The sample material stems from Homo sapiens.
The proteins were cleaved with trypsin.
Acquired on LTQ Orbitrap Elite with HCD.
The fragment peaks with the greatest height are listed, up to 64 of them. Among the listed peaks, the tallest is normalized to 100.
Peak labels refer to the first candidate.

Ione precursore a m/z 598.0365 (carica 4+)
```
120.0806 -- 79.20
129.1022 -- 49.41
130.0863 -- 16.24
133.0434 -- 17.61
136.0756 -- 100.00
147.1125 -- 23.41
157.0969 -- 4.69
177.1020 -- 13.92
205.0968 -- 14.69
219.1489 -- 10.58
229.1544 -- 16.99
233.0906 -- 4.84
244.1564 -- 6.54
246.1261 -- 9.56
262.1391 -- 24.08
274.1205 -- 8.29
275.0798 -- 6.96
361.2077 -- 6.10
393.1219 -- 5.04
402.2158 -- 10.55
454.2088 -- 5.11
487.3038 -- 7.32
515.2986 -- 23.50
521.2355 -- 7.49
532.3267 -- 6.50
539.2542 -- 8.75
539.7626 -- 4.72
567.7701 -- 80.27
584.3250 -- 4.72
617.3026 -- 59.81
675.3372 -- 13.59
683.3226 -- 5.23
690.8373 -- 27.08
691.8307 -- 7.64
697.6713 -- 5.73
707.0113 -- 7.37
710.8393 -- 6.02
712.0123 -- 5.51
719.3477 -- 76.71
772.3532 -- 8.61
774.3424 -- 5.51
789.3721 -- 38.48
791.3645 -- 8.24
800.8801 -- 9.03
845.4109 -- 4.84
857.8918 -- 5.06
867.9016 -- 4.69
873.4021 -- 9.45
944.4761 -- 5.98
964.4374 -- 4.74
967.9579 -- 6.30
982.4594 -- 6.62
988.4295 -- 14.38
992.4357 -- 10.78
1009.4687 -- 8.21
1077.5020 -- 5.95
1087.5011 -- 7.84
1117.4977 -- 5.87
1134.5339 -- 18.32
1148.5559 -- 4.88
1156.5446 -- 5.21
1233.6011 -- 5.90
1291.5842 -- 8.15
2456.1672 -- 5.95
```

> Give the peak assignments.
147.11	y(1) +K
262.14	y(2) +D
361.21	y(3) +V
521.24	y(4) +C[+57.0215]
1077.50	y(9)
539.25	y(9)++
1134.53	y(10) +G
567.77	y(10)++
1233.60	y(11) +V
617.30	y(11)++
690.84	y(12)++ +F
719.35	y(13)++ +G
800.88	y(14)++ +Y
857.89	y(15)++ +N
402.22	b(3) +KIC[+57.0215]
515.30	b(4) +I
675.34	b(5) +C[+57.0215]
789.37	b(6) +N
1009.47	b(8) +YG
129.10	y(1)-H2O
130.09	y(1)-NH3
1117.50	y(10)-NH3
710.84	y(13)-NH3++
772.35	b(6)-NH3
992.44	b(8)-NH3
487.30	a(4)
157.10	int(VG)
177.10	int(GF-CO)
205.10	int(GF)
246.13	int(IC[+57.0215]-CO)
274.12	int(IC[+57.0215])
275.08	int(C[+57.0215]N)
120.08	imm F
133.04	imm C(cam)
136.08	imm Y

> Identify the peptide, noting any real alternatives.
KIC[+57.0215]IC[+57.0215]NYGFVGNGRTQC[+57.0215]VDK, 0.99

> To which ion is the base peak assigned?
The m/z 136.0756 peak is imm Y, meaning the immonium ion of tyrosine.

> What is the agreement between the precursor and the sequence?
The m/z should be 598.0357 in theory, so the error is +1.3 ppm.